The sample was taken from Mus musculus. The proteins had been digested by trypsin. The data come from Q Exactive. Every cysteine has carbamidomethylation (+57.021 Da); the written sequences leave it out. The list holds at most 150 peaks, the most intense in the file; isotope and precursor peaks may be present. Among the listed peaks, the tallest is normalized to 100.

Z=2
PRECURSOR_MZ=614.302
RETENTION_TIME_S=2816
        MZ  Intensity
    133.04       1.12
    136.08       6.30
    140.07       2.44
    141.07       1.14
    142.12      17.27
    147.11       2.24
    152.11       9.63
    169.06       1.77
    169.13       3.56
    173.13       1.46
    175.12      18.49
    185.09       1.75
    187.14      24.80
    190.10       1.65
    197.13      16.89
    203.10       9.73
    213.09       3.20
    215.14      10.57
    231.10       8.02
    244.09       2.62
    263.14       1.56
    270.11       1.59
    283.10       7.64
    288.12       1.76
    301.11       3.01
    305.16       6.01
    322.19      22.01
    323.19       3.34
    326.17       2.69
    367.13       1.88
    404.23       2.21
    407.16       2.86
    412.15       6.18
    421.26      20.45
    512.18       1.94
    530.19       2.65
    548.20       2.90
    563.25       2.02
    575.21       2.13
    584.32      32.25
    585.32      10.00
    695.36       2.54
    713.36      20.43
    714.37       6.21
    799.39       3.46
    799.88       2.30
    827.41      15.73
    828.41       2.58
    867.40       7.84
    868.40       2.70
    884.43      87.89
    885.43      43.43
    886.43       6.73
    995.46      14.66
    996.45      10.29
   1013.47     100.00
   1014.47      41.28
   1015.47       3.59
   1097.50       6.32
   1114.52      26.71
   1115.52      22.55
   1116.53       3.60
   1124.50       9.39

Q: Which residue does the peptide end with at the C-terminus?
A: Arginine [R].

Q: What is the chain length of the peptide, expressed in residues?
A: It has 10 residues.

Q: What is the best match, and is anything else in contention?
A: LTEGNEYVFR - 99%

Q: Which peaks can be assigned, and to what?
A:
- 136.08: imm(Y)
- 175.12: y1
- 187.14: a2
- 197.13: b2-H2O
- 203.10: internal-TE-CO
- 213.09: internal-TE-H2O
- 215.14: b2
- 231.10: internal-TE
- 244.09: internal-NE
- 263.14: internal-YV
- 270.11: internal-TEG-H2O
- 283.10: internal-EGN-H2O
- 288.12: internal-TEG
- 301.11: internal-EGN
- 305.16: y2-NH3
- 322.19: y2
- 323.19: y2 13C
- 326.17: b3-H2O
- 404.23: y3-NH3
- 407.16: internal-NEY
- 421.26: y3
- 584.32: y4
- 585.32: y4 13C
- 695.36: y5-H2O
- 713.36: y5
- 714.37: y5 13C
- 827.41: y6
- 828.41: y6 13C
- 867.40: y7-NH3
- 868.40: y7-NH3 13C
- 884.43: y7
- 885.43: y7 13C
- 886.43: y7 13C2
- 995.46: y8-H2O
- 996.45: y8-NH3
- 1013.47: y8
- 1014.47: y8 13C
- 1015.47: y8 13C2
- 1114.52: y9
- 1115.52: y9 13C
- 1116.53: y9 13C2

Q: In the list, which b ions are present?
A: b2.